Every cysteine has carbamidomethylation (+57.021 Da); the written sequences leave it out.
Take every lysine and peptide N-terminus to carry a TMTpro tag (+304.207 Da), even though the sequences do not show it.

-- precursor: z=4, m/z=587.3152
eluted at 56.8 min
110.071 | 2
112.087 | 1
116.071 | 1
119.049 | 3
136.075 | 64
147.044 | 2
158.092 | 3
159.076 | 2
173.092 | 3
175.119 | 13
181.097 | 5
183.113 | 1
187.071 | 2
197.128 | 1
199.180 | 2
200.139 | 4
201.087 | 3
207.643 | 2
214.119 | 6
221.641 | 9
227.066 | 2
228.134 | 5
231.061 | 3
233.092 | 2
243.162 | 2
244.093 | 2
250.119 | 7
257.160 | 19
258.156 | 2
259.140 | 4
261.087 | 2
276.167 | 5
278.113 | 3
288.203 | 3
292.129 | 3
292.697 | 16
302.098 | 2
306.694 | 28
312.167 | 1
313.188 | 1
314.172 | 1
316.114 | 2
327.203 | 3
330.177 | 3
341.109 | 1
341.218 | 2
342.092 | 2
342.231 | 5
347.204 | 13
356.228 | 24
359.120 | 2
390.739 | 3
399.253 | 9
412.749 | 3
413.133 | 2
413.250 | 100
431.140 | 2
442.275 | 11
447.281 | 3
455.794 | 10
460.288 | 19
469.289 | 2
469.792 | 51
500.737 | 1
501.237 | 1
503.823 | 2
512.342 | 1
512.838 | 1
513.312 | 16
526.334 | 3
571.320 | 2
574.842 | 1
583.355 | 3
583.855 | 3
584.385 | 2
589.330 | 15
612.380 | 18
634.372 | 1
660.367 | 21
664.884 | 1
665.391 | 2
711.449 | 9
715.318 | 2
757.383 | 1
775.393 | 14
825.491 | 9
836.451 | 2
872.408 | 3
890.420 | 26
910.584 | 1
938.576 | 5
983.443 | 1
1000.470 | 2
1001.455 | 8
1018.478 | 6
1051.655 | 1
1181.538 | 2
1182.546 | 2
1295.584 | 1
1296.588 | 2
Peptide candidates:
#1 HAVVNLINYQDDAELATR	99%
Modifications: only the fixed ones | Formula: C96[13C]7H165N27[15N]2O33 | Monoisotopic mass: 2345.2300 Da | Precursor mass error: +0.7 ppm | Matched intensity: 86% | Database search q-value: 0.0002 | Taxon: Homo sapiens | Residues whose order the peaks leave open: none
Peak identities: y1+ 175.119; y2+ 276.167; y3+ 347.204; y4+ 460.288; y5+ 589.330; y6+ 660.367; y7+ 775.393; y8+ 890.420; y9+ 1018.478; y10+ 1181.538; y11+ 1295.584; b1+ 442.275; b1++ 221.641; b2+ 513.312; b2++ 257.160; b3+ 612.380; b3++ 306.694; b4+ 711.449; b4++ 356.228; b5+ 825.491; b5++ 413.250; b6+ 938.576; b6++ 469.792; b7+ 1051.655; b7++ 526.334; b8++ 583.355; b9++ 664.884; y1-NH3+ 158.092; y2-H2O+ 258.156; y2-NH3+ 259.140; y3-NH3+ 330.177; y5-H2O+ 571.320; y7-H2O+ 757.383; y8-H2O+ 872.408; y9-H2O+ 1000.470; y9-NH3+ 1001.455; y9-H2O++ 500.737; y9-NH3++ 501.237; b8-NH3++ 574.842; a3+ 584.385; a6+ 910.584; internal DA-CO 159.076; internal AT 173.092; internal DA 187.071; internal NL-CO 200.139; internal AE 201.087; internal VN 214.119; internal NL 228.134; internal DD 231.061; internal QD 244.093; internal NY-CO 250.119; internal NY 278.113; internal YQ 292.129; internal DDA 302.098; internal VVN 313.188; internal AEL 314.172; internal DAE 316.114; internal VNL 327.203; internal NLI 341.218; internal QDD 359.120; internal DDAE 431.140; imm H 110.071; imm R-NH3 112.087; imm Y 136.075; b8++ isotope 583.855; y10+ isotope 1182.546; y11+ isotope 1296.588

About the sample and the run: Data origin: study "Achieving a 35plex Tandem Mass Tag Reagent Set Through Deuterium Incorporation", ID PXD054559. Sample species: Homo sapiens. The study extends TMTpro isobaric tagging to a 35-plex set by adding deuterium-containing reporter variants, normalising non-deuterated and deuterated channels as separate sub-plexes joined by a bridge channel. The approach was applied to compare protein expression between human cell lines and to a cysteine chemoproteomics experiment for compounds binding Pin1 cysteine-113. The digestion used trypsin. Fragmentation type: HCD.